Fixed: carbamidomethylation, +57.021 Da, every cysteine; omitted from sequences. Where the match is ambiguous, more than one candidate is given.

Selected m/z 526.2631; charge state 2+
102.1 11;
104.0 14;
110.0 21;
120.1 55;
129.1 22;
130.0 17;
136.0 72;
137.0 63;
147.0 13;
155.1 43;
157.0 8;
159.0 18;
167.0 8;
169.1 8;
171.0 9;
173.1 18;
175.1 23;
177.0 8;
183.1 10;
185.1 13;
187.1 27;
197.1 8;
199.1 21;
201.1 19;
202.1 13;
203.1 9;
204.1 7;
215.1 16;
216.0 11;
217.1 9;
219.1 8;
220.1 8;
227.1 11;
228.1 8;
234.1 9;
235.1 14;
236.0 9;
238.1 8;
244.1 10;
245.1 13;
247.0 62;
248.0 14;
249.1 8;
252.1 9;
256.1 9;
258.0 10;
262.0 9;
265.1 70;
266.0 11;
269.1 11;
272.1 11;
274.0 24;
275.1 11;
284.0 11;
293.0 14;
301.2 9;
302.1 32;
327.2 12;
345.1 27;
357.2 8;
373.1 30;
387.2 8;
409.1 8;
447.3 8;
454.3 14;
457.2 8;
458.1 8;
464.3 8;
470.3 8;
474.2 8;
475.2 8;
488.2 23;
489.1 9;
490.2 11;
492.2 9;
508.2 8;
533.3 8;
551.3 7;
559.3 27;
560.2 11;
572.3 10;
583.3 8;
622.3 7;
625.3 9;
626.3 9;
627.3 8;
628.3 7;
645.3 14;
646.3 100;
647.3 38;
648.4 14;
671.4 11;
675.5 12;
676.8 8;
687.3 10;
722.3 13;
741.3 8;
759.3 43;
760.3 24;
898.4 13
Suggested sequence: EYLSADAFK(+8)
Match confidence: 0.99
Modified residues: a heavy SILAC label on K9; Formula: C42[13C]6H70N8[15N]2O16; Theoretical neutral mass: 1050.5113 Da; Mass error: +0.3 ppm; Share of listed intensity explained: 36%; Cleavages seen: 7 of 8; Precursor neutral mass: 1050.512 Da; Residues whose order the peaks leave open: E1-Y2
Fragment ions: 102.1 a1, 120.1 immonium F, 136.0 immonium Y, 155.1 y1, 265.1 a2, 293.0 b2, 302.1 y2, 373.1 y3, 488.2 y4, 489.1 y4 13C, 559.3 y5, 560.2 y5 13C, 646.3 y6, 647.3 y6 13C, 759.3 y7, 760.3 y7 13C

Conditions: The specimen is from Homo sapiens. Spectrometer: Orbitrap Fusion. MS2 resolution: low (0.5 m/z tolerance).